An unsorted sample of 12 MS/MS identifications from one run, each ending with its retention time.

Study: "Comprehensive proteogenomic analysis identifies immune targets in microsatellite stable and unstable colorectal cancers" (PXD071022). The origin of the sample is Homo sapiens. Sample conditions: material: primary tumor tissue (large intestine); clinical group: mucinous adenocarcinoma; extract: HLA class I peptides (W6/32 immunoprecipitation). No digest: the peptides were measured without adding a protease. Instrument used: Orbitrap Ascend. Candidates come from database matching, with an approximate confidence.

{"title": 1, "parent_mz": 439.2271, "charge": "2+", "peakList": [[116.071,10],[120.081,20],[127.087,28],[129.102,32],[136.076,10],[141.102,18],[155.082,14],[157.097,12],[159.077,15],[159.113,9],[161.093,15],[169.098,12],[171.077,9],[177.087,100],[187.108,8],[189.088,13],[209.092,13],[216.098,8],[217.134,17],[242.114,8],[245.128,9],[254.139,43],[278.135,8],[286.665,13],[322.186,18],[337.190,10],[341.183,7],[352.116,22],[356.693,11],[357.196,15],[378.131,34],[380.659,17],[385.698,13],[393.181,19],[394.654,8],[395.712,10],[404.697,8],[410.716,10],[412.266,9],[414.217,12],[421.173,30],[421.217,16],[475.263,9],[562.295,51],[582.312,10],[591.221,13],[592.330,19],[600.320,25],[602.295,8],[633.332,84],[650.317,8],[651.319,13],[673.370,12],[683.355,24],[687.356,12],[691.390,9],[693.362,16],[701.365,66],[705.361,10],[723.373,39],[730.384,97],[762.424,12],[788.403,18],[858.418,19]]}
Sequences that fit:
1. GPMKSVTSA (confidence 0.99)
Annotated peaks: 177.087 (y2); 701.365 (b7); 723.373 (y7); 127.087 (a2); 600.320 (b6); 683.355 (b7-H2O); 592.330 (y6); 788.403 (b8); 159.077 (y2-H2O); 357.196 (internal-PMK); 155.082 (b2); 385.698 (b8-H2O(2+)); 414.217 (b4); 673.370 (a7); 582.312 (b6-H2O); 410.716 (y8(2+)); 705.361 (y7-H2O); 278.135 (y3)
RT: 26.6 min

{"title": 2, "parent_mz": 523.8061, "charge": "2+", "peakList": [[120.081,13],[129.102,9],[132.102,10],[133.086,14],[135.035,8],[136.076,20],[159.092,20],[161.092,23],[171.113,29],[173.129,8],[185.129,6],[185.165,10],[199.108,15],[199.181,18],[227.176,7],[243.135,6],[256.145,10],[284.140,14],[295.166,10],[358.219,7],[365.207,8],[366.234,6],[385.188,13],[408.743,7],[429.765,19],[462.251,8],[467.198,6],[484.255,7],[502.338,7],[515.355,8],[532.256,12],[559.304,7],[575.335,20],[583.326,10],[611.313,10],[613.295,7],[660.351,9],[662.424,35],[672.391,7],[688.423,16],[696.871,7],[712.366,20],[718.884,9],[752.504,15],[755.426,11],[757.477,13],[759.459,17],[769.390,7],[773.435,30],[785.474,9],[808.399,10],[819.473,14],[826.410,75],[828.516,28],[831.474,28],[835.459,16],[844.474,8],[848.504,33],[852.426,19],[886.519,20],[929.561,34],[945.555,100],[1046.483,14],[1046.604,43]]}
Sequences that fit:
1. TPWFKIIAA (confidence 0.99)
Annotated peaks: 945.555 (y8); 1046.604 (precursor); 662.424 (y6); 848.504 (y7); 773.435 (b6); 171.113 (a2); 831.474 (y7-NH3); 161.092 (y2); 159.092 (imm W); 575.335 (internal-WFKI); 886.519 (b7); 199.108 (b2); 385.188 (b3); 120.081 (imm F); 532.256 (b4); 755.426 (b6-H2O); 785.474 (internal-PWFKII); 660.351 (b5); 515.355 (y5); 462.251 (internal-WFK); 672.391 (internal-PWFKI); 559.304 (internal-PWFK); 502.338 (internal-FKII)
RT: 105.4 min

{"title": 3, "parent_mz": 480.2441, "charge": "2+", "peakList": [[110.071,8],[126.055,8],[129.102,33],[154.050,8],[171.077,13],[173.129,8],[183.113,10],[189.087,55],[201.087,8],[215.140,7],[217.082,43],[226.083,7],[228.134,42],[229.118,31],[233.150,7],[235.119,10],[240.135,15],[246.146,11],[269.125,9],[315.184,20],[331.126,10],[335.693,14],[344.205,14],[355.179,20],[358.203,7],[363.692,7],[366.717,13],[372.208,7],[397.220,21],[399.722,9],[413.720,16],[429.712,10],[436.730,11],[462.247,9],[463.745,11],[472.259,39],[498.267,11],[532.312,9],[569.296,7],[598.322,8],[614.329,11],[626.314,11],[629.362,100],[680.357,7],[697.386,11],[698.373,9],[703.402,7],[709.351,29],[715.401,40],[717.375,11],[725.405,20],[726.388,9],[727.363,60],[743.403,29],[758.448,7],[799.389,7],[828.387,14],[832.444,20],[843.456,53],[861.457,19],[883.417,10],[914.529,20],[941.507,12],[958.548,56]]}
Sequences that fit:
1. SENPGNKTI (confidence 0.99)
Annotated peaks: 629.362 (y6); 189.087 (a2); 217.082 (b2); 743.403 (y7); 397.220 (internal-PGNK); 315.184 (y6(2+)); 725.405 (y7-H2O); 828.387 (b8); 436.730 (y8(2+)); 498.267 (internal-PGNKT); 331.126 (b3); 532.312 (y5); 269.125 (internal-NPG); 726.388 (y7-NH3); 372.208 (y7(2+)); 363.692 (y7-NH3(2+)); 233.150 (y2); 215.140 (y2-H2O)
RT: 20.2 min

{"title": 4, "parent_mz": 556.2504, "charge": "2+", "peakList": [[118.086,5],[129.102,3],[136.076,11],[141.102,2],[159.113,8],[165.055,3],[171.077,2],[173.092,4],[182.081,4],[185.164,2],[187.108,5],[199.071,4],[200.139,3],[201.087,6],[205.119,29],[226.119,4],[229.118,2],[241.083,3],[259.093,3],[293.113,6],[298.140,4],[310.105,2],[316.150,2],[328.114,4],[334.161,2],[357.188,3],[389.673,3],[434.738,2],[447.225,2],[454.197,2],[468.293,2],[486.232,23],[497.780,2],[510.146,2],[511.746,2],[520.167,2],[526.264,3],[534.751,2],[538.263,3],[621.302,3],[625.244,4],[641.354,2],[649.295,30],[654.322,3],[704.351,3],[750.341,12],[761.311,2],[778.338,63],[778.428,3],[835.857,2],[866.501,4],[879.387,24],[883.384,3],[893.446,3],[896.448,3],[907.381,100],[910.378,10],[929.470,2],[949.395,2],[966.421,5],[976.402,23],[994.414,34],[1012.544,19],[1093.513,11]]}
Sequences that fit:
1. REAEYEESV (confidence 0.99)
Annotated peaks: 907.381 (b7); 778.338 (b6); 994.414 (b8); 649.295 (b5); 205.119 (y2); 879.387 (a7); 976.402 (b8-H2O); 486.232 (b4); 750.341 (a6); 136.076 (imm Y); 293.113 (internal-EY); 201.087 (internal-EA); 118.086 (y1); 966.421 (a8); 187.108 (y2-H2O); 173.092 (internal-EA-CO); 259.093 (internal-EE); 241.083 (internal-EE-H2O); 357.188 (b3); 621.302 (a5); 389.673 (b6(2+)); 334.161 (y3); 316.150 (y3-H2O); 761.311 (b6-NH3); 454.197 (b7(2+))
RT: 34.2 min

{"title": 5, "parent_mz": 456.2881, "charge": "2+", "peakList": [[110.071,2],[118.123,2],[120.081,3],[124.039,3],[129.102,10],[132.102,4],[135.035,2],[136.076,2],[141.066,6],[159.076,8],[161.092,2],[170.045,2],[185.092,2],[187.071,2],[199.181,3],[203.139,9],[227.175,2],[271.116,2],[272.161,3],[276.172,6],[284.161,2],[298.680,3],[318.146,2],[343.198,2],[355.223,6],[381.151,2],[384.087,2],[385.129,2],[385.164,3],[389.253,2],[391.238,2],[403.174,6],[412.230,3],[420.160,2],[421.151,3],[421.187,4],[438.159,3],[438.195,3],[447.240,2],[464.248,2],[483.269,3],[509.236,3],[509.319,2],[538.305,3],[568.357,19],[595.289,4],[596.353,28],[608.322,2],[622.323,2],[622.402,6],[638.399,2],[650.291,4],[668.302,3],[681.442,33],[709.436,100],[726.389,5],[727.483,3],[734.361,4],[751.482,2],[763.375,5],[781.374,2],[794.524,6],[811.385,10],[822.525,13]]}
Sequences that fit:
1. SPARALLLA (confidence 0.95)
Annotated peaks: 709.436 (b7); 681.442 (a7); 596.353 (b6); 568.357 (a6); 822.525 (b8); 203.139 (y2); 355.223 (b7(2+)); 622.402 (internal-PARALL); 794.524 (a8); 727.483 (y7); 298.680 (b6(2+)); 199.181 (internal-LL-CO); 412.230 (b4); 483.269 (b5); 185.092 (b2); 227.175 (internal-LL); 509.319 (internal-PARAL)
RT: 67.9 min

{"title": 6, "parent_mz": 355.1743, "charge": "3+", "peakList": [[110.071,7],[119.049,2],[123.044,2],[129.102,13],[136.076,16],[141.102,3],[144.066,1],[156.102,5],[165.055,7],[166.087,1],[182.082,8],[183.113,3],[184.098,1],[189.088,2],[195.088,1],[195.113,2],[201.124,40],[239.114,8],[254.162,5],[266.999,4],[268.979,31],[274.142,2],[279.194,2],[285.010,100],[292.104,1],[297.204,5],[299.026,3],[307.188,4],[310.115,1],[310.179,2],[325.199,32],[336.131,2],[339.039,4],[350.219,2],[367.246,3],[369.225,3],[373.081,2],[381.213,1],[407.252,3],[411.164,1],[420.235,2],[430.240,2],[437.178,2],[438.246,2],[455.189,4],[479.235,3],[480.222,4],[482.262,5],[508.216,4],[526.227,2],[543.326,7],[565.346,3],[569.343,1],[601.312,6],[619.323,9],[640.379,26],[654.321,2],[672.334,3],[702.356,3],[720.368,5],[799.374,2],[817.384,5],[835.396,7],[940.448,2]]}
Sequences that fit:
1. DIDTHTAKY (confidence 0.99)
Annotated peaks: 201.124 (a2); 136.076 (imm Y); 619.323 (y5); 182.082 (y1); 835.396 (y7); 110.071 (imm H); 601.312 (y5-H2O); 817.384 (y7-H2O); 482.262 (y4); 720.368 (y6); 455.189 (internal-DTHT); 702.356 (y6-H2O); 438.246 (internal-HTAK); 310.179 (y2); 381.213 (y3)
RT: 29.7 min

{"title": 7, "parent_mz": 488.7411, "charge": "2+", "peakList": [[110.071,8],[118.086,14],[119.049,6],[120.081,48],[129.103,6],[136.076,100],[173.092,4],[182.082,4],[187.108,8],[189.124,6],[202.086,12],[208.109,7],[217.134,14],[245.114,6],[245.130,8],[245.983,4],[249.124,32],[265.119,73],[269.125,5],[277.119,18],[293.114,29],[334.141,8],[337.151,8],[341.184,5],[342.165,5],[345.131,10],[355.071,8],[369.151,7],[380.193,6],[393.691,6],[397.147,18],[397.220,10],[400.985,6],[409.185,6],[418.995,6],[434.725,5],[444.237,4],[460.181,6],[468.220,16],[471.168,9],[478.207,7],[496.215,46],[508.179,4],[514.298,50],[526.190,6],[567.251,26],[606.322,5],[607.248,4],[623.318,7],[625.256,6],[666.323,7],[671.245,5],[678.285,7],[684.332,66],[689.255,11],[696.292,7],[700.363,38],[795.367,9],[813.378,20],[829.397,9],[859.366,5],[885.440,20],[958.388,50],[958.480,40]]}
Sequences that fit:
1. FEGEPGNKV (confidence 0.98)
Annotated peaks: 514.298 (y5); 120.081 (imm F); 700.363 (y7); 249.124 (a2); 277.119 (b2); 118.086 (y1); 397.220 (internal-PGNK); 334.141 (b3); 269.125 (internal-PGN)
RT: 33.9 min

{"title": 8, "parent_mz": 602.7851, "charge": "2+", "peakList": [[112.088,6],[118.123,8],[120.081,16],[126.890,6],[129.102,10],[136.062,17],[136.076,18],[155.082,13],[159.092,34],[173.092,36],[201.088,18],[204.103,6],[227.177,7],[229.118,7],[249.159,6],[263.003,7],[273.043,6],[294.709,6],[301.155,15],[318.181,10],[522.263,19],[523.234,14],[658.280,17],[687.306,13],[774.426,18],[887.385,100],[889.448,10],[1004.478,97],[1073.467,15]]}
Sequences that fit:
1. AEDDARTQWI (confidence 0.99)
Annotated peaks: 887.385 (b8); 1004.478 (y8); 173.092 (a2); 159.092 (imm W); 201.088 (b2); 774.426 (y6); 658.280 (b6); 1073.467 (b9); 318.181 (y2); 889.448 (y7); 112.088 (imm R-NH3)
RT: 65.2 min

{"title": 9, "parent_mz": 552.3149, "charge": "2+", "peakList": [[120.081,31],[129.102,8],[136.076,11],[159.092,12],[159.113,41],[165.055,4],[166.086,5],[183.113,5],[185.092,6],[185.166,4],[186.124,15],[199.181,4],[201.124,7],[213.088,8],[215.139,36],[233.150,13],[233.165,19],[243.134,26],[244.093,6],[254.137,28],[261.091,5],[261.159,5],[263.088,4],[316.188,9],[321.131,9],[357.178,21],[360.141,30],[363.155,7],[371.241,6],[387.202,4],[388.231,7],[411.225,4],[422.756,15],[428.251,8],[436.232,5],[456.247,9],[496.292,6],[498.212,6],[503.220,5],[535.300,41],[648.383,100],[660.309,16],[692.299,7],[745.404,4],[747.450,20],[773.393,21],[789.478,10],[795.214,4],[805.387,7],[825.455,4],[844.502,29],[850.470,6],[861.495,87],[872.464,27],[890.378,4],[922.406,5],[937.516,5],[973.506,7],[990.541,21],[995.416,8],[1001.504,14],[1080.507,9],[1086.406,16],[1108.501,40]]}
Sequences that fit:
1. IENVIFNRV (confidence 0.99)
Annotated peaks: 648.383 (y5); 861.495 (y7); 535.300 (y4); 215.139 (a2); 120.081 (imm F); 243.134 (b2); 357.178 (b3); 990.541 (y8); 747.450 (y6); 233.165 (internal-IF-CO); 456.247 (b4); 428.251 (a4); 388.231 (y3); 973.506 (y8-NH3); 244.093 (internal-EN); 261.159 (internal-IF)
RT: 78.7 min

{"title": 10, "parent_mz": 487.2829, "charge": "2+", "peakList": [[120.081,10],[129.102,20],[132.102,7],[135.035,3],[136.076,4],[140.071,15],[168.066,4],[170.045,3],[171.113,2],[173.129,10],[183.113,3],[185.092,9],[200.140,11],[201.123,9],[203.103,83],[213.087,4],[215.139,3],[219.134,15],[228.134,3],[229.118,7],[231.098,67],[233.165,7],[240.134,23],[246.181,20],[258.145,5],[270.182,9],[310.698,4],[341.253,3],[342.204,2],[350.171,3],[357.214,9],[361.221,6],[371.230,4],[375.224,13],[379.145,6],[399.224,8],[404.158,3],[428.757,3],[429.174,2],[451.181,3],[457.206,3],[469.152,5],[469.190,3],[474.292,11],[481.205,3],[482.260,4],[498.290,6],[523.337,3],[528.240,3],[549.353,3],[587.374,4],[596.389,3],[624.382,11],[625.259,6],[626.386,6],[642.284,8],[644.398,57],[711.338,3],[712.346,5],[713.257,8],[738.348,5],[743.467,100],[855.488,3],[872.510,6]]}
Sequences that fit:
1. TEVGLVEKV (confidence 0.99)
Annotated peaks: 743.467 (y7); 203.103 (a2); 231.098 (b2); 644.398 (y6); 240.134 (internal-EK-H2O); 246.181 (y2); 375.224 (y3); 474.292 (y4); 357.214 (y3-H2O); 201.123 (internal-EV-CO); 270.182 (internal-VGL); 399.224 (internal-EVGL); 229.118 (internal-EV); 872.510 (y8); 626.386 (y6-H2O); 258.145 (internal-EK); 587.374 (y5); 482.260 (b5-H2O); 213.087 (b2-H2O); 855.488 (y8-NH3); 342.204 (internal-LVE); 171.113 (internal-GL)
RT: 57.4 min

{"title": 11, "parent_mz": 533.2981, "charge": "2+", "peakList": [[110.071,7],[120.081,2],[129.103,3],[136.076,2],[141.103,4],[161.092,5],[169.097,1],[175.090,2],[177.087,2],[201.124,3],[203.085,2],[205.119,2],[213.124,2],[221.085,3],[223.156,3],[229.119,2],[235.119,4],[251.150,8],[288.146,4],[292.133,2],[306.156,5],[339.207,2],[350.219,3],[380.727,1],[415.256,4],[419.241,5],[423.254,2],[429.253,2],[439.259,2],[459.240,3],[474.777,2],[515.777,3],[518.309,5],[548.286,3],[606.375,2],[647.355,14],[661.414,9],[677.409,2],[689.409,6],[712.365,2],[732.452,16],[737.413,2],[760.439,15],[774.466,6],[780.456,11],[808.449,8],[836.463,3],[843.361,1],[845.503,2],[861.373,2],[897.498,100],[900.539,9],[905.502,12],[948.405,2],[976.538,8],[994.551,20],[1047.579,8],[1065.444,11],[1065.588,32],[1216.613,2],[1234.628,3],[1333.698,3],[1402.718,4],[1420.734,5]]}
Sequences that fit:
1. APHLVKGAMAA (confidence 0.99)
Annotated peaks: 897.498 (y9); 1065.588 (precursor); 994.551 (y10); 760.439 (y8); 647.355 (y7); 905.502 (b9); 976.538 (b10); 251.150 (internal-HL); 110.071 (imm H); 774.466 (b8); 306.156 (b3); 419.241 (b4); 161.092 (y2); 518.309 (b5); 235.119 (internal-PH); 288.146 (b3-H2O); 141.103 (a2); 223.156 (internal-HL-CO); 548.286 (y6); 350.219 (internal-HLV); 175.090 (internal-AM-CO); 203.085 (internal-AM); 292.133 (y3); 380.727 (y8(2+)); 169.097 (b2)
RT: 36.9 min

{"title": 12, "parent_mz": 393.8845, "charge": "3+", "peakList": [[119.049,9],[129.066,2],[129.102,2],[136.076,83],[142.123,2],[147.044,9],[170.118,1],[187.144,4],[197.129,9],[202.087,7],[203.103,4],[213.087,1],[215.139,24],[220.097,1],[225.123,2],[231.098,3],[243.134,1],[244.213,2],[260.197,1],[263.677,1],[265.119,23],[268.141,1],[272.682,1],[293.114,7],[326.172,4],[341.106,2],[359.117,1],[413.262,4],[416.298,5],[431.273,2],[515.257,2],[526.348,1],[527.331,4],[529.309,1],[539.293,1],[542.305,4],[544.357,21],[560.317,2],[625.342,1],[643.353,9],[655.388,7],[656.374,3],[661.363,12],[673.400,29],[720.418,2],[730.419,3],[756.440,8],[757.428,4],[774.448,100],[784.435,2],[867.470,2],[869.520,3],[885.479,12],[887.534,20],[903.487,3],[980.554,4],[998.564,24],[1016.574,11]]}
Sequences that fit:
1. YEITEQRKI (confidence 0.99)
Annotated peaks: 774.448 (y6); 136.076 (imm Y); 673.400 (y5); 215.139 (internal-IT); 998.564 (y8-H2O); 265.119 (a2); 544.357 (y4); 887.534 (y7); 1016.574 (y8); 197.129 (internal-IT-H2O); 756.440 (y6-H2O); 655.388 (y5-H2O); 293.114 (b2); 416.298 (y3); 527.331 (y4-NH3); 187.144 (internal-IT-CO); 757.428 (y6-NH3); 542.305 (internal-EQRK); 413.262 (internal-QRK); 203.103 (internal-TE-CO); 869.520 (y7-H2O); 231.098 (internal-TE); 656.374 (y5-NH3); 515.257 (internal-TEQR); 225.123 (internal-EI-H2O); 260.197 (y2); 272.682 (y4(2+)); 243.134 (internal-EI); 213.087 (internal-TE-H2O); 526.348 (y4-H2O)
RT: 41.8 min